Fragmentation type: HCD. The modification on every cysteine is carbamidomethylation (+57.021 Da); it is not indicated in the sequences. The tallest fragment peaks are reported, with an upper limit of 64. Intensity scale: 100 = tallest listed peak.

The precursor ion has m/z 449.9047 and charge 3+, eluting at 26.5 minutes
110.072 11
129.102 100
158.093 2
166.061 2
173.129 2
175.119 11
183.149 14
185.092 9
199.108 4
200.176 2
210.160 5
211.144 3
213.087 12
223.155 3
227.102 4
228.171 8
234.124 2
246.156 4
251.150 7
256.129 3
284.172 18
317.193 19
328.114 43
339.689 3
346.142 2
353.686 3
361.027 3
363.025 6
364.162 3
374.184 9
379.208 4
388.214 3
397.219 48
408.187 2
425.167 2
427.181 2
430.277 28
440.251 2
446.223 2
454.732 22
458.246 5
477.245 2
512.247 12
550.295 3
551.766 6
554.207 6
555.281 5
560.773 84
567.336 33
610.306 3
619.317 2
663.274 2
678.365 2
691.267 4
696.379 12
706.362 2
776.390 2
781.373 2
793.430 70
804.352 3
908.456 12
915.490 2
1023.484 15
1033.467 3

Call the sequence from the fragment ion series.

Precursor m/z 449.9047, charge 3+, neutral mass 1346.692 Da.

Beginning at water plus a proton (19.018), read the y ions from the C-terminus:
y1 175.119: +156.101 = R
y2 246.156: +71.037 = A
y3 317.193: +71.037 = A
y4 430.277: +113.084 = L/I
y5 567.336: +137.059 = H
y6 696.379: +129.043 = E
y7 793.430: +97.051 = P
y8 908.456: +115.026 = D
y9 1023.484: +115.028 = D
Last y -> MH+ (whole peptide): 324.22 = a gap, left open

b series from the N-terminal end, starting value H+ (1.007):
b2 228.171: +227.164 = possibly K + V
b4 440.251: +212.080 = possibly D + P
b5 555.281: +115.030 = D
b7 781.373: +226.092 = possibly E + P

b 228.171 plus y 1023.484 differs from the neutral mass plus two protons by 97.05 = P

Partial sequence: <gap 227.164>PDDPEHLAAR. I and L are not distinguished.

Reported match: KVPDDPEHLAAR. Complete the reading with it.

- KV: calculated 227.163, observed 227.164
Calculated mass 1346.694 Da; observed 1346.692 Da.

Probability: 99%
Fragment assignments:
ion	m/z
y_10(2+)	560.77
y_7	793.43
y_7(2+)	397.22
internal PDD	328.11
y_5	567.34
y_4	430.28
y_8(2+)	454.73
y_3	317.19
y_5(2+)	284.17
y_9	1023.48
internal PD	213.09
y_9(2+)	512.25
y_8	908.46
y_6	696.38
y_1	175.12
imm H	110.07
internal PD-28	185.09
y_10(3+)	374.18
b_2	228.17
internal HL	251.15
y_10-18(2+)	551.77
internal PDDPE	554.21
b_2-18	210.16
b_5	555.28
internal PE-28	199.11
internal PDDPEH	691.27
internal PE	227.10
y_2	246.16
internal PEH	364.16
b_2-17	211.14
y_7-18(2+)	388.21
internal HL-28	223.16
y_6-18(2+)	339.69
y_11(2+)	610.31
y_6-18	678.37
internal PEHL	477.25
internal PEHLAA	619.32
internal VPDD	427.18
y_8-17(2+)	446.22
a_2	200.18
y_1-17	158.09
b_7	781.37
b_4	440.25
internal PDDP	425.17